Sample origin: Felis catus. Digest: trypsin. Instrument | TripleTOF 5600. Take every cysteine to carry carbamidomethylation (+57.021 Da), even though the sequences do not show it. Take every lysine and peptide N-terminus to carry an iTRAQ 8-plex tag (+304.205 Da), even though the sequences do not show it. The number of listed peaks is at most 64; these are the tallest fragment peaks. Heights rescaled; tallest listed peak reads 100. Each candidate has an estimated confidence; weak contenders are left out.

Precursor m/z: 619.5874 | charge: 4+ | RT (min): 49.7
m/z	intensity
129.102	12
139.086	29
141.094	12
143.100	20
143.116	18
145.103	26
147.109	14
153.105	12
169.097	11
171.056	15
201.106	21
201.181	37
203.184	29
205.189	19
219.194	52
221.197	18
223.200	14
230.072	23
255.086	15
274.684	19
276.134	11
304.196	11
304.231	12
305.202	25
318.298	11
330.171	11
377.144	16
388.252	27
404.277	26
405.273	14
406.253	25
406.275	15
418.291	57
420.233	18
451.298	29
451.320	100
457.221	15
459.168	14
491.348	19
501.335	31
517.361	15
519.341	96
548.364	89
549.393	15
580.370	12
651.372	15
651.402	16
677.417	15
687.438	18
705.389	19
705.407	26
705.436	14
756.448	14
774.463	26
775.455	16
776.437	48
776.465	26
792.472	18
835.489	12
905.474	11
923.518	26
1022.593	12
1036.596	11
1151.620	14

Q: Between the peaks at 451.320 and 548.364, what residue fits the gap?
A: It works out to 97.044, which fits proline (P) (residue mass 97.053).

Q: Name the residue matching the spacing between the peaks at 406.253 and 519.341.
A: gap=113.088; residue=leucine or isoleucine (L/I); residue mass=113.084

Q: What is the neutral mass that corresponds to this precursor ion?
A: By the relation M = (m/z − 1.00728) × 4, M is 2474.320 Da.

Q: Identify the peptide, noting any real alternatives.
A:
1. TLVSSMIDNFEVASEPK: 99%

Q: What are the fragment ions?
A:
| m/z | ion |
|---|---|
| 451.32 | y1 |
| 519.34 | b2 |
| 548.36 | y2 |
| 501.34 | b2-H2O |
| 923.52 | b6 |
| 774.46 | b5-H2O |
| 406.25 | b1 |
| 491.35 | a2 |
| 274.68 | y2++ |
| 687.44 | b4-H2O |
| 792.47 | b5 |
| 377.14 | DNF internal |
| 677.42 | y3 |
| 705.44 | b4 |
| 1151.62 | b8 |
| 835.49 | y5 |
| 1036.60 | b7 |

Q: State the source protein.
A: VWFA domain-containing protein (COL6A6, A0ABI7ZNB0), residues 1979 to 1995.

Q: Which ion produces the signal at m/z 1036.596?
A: m/z 1036.596 is b7: the first 7 residues (TLVSSMI), charge 1+.